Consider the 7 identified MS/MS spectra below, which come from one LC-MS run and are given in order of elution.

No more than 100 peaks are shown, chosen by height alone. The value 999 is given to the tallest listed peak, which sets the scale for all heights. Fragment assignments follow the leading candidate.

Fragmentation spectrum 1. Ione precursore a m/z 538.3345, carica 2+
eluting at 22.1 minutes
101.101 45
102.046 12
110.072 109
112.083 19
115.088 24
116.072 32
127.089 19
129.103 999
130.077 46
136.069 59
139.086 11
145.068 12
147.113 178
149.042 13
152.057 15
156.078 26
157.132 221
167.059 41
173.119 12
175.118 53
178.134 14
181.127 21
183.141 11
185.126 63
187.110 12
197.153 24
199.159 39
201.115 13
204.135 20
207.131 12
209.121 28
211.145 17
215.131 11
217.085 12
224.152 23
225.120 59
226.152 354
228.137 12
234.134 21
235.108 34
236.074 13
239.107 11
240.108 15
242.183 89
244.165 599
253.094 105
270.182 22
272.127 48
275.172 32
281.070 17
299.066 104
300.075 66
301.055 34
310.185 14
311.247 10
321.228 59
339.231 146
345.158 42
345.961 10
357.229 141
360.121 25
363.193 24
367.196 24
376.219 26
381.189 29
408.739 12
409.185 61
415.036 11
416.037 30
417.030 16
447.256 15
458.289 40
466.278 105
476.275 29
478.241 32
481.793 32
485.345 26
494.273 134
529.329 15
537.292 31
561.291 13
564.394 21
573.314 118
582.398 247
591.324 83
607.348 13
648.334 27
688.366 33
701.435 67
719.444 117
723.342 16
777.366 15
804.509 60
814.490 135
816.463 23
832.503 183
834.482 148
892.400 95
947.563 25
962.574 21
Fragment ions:
ion	m/z
y1 +K	147.113
y2 +P	244.165
y4 +KL	485.345
y5 +P	582.398
y7 +DH	834.482
y8 +K	962.574
y8^2	481.793
b2 +LK	242.183
b4 +DH	494.273
b5 +P	591.324
b7 +KL	832.503
y1-H2O	129.103
y7-H2O	816.463
y7-H2O^2	408.739
b5-H2O	573.314
b7-H2O	814.490
a4	466.278
a7	804.509
p-H2O^2	529.329
int KDH	381.189
int KDHP	478.241
H immonium	110.072
Leading candidate: LKDHPKLPK
ID confidence: secure
Error: -0.5 ppm
Order not fixed by the main ion series: D3-H4, K6-L7

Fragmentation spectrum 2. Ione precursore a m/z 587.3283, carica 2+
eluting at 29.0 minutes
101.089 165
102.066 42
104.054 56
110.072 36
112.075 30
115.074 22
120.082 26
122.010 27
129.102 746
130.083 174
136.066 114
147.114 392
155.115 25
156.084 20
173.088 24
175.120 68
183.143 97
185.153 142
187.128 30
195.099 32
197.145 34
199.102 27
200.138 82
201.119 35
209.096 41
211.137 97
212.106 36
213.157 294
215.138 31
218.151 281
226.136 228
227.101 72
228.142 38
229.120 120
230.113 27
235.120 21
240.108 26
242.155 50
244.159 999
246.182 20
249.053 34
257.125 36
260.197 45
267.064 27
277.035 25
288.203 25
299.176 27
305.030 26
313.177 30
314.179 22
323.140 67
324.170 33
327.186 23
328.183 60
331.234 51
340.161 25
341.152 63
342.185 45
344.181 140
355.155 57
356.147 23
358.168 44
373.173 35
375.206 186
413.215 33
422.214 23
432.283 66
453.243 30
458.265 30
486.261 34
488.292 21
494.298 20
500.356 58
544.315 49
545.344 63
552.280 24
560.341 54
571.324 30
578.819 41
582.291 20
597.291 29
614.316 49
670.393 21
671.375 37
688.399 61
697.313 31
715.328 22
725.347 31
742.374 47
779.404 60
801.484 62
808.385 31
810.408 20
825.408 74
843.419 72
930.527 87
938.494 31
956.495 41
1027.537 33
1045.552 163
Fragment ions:
ion	m/z
y1 +K	147.114
y2 +A	218.151
y3 +I	331.234
y4 +T	432.283
y5 +Q	560.341
y6 +Q	688.399
y7 +L	801.484
y8 +E	930.527
y9 +D	1045.552
b3 +KDE	373.173
b4 +L	486.261
b5 +Q	614.316
b6 +Q	742.374
b7 +T	843.419
b7^2	422.214
b9 +IA	1027.537
y1-H2O	129.102
y2-H2O	200.138
y6-H2O	670.393
y6-NH3	671.375
b2-NH3	227.101
b3-NH3	356.147
b5-NH3	597.291
b6-NH3	725.347
b7-H2O	825.408
b7-H2O^2	413.215
b8-H2O	938.494
a4	458.265
p-NH3^2	578.819
Leading candidate: KDELQQTIAK
ID confidence: secure
Error: +1.7 ppm
Taxon: Solanum tuberosum
Order not fixed by the main ion series: none

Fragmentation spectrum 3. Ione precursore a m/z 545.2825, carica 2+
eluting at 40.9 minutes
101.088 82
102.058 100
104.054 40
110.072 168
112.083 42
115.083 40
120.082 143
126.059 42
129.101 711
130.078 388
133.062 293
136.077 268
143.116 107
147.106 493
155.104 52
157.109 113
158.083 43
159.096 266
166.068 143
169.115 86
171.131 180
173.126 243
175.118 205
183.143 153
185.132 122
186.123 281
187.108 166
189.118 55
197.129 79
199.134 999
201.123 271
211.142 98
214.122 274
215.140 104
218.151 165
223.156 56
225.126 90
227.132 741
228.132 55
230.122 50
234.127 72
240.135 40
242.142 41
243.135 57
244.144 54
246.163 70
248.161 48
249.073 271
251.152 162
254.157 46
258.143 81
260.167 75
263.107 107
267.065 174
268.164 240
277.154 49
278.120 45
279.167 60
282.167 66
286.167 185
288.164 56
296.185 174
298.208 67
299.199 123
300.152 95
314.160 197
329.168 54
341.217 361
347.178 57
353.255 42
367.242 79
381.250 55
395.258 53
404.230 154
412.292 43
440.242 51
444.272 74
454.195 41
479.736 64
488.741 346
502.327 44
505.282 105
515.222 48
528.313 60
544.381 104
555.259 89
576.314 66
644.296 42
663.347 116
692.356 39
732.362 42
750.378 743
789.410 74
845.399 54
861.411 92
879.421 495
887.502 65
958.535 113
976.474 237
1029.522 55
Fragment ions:
ion	m/z
y2 +AK	218.151
y3 +W	404.230
y4 +T	505.282
y5 +A	576.314
y6 +S	663.347
y7 +S	750.378
y8 +E	879.421
y9 +P	976.474
y9^2	488.741
b2 +IP	211.142
y1-H2O	129.101
y2-NH3	201.123
y7-H2O	732.362
y8-H2O	861.411
y9-H2O^2	479.736
Leading candidate: IPESSATWAK
ID confidence: secure
Error: +0.2 ppm
Order not fixed by the main ion series: A9-K10

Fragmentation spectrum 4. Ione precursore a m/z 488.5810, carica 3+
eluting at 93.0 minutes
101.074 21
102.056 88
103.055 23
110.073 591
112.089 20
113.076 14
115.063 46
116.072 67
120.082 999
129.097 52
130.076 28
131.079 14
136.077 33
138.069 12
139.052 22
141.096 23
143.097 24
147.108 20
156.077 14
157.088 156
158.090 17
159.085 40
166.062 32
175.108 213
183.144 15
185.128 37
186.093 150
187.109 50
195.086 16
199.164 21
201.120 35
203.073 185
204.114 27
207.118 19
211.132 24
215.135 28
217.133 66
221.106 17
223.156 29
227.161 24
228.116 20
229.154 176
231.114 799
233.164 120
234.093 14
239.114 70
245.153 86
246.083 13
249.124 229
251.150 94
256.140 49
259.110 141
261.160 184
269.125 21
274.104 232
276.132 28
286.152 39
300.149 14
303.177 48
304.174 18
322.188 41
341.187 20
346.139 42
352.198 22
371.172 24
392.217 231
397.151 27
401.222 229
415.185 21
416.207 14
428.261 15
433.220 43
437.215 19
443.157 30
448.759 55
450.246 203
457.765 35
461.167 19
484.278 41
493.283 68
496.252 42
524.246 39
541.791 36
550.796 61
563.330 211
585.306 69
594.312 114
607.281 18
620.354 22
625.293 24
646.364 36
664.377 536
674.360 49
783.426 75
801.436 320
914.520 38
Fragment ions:
ion	m/z
y2 +QR	303.177
y3 +F	450.246
y4 +I	563.330
y5 +T	664.377
y6 +H	801.436
y6^2	401.222
y7 +L	914.520
y7^2	457.765
y8^2 +A	493.283
y9^2 +D	550.796
y10^2 +S	594.312
y2-NH3	286.152
y3-NH3	433.220
y5-H2O	646.364
y6-H2O	783.426
y6-H2O^2	392.217
y7-H2O^2	448.759
y8-H2O^2	484.278
y9-H2O^2	541.791
y10-H2O^2	585.306
b2-H2O	259.110
b3-H2O	346.139
b4-H2O	461.167
a1	102.056
a2	249.124
int AL	185.128
int LH-CO	223.156
int IF-CO	233.164
int HT	239.114
int LH	251.150
int IF	261.160
int SDA	274.104
int FQ	276.132
int ALH	322.188
int LHT	352.198
int DALH	437.215
H immonium	110.073
F immonium	120.082
Leading candidate: EFSDALHTIFQR
ID confidence: secure
Error: +0.5 ppm
Order not fixed by the main ion series: E1-F2, Q11-R12

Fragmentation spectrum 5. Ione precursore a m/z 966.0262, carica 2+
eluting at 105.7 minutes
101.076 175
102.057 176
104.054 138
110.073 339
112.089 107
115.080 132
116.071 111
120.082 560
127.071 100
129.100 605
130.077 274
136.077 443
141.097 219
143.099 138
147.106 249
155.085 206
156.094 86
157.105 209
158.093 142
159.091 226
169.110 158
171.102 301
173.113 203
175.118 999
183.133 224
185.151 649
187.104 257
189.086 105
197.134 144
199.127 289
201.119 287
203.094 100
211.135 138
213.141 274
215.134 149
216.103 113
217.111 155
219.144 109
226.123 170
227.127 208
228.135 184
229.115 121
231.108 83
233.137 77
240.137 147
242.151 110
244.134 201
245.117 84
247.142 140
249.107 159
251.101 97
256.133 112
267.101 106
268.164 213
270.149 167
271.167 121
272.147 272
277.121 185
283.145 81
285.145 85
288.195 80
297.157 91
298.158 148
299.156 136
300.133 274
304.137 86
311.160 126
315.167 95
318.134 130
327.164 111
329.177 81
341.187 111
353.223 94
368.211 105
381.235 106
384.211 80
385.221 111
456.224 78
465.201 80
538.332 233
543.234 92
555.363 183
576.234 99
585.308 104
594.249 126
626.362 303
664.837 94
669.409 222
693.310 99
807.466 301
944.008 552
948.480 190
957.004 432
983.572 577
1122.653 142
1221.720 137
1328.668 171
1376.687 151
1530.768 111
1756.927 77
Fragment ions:
ion	m/z
y1 +R	175.118
y5	555.363
y9	983.572
y12^2 +VVR	669.409
y14^2 +FE	807.466
b2 +TS	189.086
b3 +E	318.134
b4 +F	465.201
b5 +E	594.249
b6 +V	693.310
b8 +VR	948.480
b12	1376.687
b14 +PG	1530.768
b16 +LL	1756.927
y1-NH3	158.093
y5-NH3	538.332
y10-NH3	1122.653
y11-NH3	1221.720
b5-H2O	576.234
int PGL	268.164
E immonium	102.057
M immonium	104.054
F immonium	120.082
Leading candidate: TSEFEVVRPSLMPGLLR
ID confidence: secure
Error: +1.7 ppm
Taxon: Solanum tuberosum
Order not fixed by the main ion series: T1-S2, V7-R8, P9-M12, P13-G14

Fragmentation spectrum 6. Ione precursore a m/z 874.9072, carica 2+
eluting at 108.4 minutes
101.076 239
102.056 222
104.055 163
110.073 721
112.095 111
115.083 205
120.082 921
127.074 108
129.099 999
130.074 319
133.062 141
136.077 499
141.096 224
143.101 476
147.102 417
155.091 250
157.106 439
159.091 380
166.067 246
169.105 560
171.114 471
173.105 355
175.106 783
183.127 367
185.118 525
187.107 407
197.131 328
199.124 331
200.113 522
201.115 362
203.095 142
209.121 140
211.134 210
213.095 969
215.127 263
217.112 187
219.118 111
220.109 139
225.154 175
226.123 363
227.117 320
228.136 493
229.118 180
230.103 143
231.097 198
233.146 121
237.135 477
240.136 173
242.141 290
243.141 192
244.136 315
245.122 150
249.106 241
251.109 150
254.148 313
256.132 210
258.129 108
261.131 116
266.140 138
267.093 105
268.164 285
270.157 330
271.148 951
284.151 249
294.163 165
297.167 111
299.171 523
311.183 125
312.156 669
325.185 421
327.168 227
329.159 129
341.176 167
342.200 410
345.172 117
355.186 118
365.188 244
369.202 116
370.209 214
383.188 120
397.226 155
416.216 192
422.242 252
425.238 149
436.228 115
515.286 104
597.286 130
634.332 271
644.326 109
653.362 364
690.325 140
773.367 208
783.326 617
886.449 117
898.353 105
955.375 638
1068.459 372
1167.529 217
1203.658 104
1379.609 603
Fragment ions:
ion	m/z
y5	634.332
y6 +C(mmts)	783.326
y7 +D	898.353
y8 +G	955.375
y9 +L	1068.459
y10 +V	1167.529
y12 +PD	1379.609
b4	299.171
b5 +A	370.209
F immonium	120.082
Leading candidate: AAVGAPDVLGDC(mmts)PFSQR
ID confidence: secure
Error: -1.3 ppm
Order not fixed by the main ion series: A1-G4, P6-D7, P13-R17

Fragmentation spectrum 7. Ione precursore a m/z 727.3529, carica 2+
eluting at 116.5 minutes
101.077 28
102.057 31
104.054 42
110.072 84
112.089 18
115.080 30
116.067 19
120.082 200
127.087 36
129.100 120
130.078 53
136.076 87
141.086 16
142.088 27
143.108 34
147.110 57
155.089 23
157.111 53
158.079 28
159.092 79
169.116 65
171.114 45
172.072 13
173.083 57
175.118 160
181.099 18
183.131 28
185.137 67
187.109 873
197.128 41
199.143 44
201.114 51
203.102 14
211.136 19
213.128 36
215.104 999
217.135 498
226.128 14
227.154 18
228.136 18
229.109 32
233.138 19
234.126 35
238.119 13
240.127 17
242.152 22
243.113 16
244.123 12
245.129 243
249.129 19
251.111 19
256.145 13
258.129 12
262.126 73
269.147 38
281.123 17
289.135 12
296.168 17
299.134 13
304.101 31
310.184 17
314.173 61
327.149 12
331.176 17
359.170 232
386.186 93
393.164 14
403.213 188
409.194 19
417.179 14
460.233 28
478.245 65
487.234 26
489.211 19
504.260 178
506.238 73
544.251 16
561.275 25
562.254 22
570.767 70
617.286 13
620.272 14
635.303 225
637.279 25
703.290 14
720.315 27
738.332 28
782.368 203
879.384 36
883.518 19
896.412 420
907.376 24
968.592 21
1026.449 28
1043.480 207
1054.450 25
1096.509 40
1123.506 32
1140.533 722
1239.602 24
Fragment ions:
ion	m/z
y1 +R	175.118
y3 +PM	403.213
y4 +T	504.260
y5 +M	635.303
y6 +F	782.368
y7 +N	896.412
y8 +F	1043.480
y9 +P	1140.533
y9^2	570.767
y10 +V	1239.602
b2 +DV	215.104
b3 +V	314.173
y2-NH3	289.135
y3-NH3	386.186
y4-NH3	487.234
y5-H2O	617.286
y7-NH3	879.384
y8-NH3	1026.449
y9-NH3	1123.506
y9-NH3^2	562.254
a2	187.109
int VP	197.128
int VV	199.143
int PF-CO	217.135
int PF	245.129
int PFN	359.170
int PFNF	506.238
int PFNFM	637.279
int PFNFMT	738.332
M immonium	104.054
F immonium	120.082
Leading candidate: DVVPFNFMTPMR
ID confidence: secure
Error: +1.3 ppm
Order not fixed by the main ion series: D1-V2, P10-M11

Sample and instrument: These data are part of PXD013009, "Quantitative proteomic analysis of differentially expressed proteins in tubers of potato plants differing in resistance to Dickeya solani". Biological source: Solanum tuberosum. Sample conditions: material: tuber tissue. Proteins were cut into peptides with trypsin. Measurements were performed with Q Exactive as the instrument.